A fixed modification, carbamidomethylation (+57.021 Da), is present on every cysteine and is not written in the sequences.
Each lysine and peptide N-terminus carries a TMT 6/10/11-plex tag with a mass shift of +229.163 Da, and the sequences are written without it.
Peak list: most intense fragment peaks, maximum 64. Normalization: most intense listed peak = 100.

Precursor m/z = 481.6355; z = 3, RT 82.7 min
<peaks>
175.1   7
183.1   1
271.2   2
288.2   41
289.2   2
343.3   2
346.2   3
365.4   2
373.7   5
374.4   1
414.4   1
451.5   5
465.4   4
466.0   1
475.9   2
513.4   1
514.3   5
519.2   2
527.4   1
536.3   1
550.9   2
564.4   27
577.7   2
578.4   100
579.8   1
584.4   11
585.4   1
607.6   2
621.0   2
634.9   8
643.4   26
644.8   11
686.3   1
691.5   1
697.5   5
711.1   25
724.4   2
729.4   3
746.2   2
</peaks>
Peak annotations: 175.1 y1, 271.2 y2-NH3, 288.2 y2, 373.7 y6(2+), 550.9 y10(2+), 578.4 b9(2+), 584.4 b4, 585.4 b4+i, 634.9 b10(2+), 697.5 b5, 729.4 y6-NH3
Potential peptides:
1. LALGIPLPELR and a sodium ion in place of a proton (+21.982 Da), position not fixed by the fragments [0.90]
Neutral mass: 1441.885 Da

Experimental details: The study covers Homo sapiens and Mus musculus. Sample conditions: material: sorted blood reticulocytes; method: TMT multiplexed, SPS-MS3 with FAIMS; fraction: BPRP fraction 08. The digestion used trypsin. Method used for fragmentation: CID. Fragment masses are of low resolution, good to about 0.5 m/z.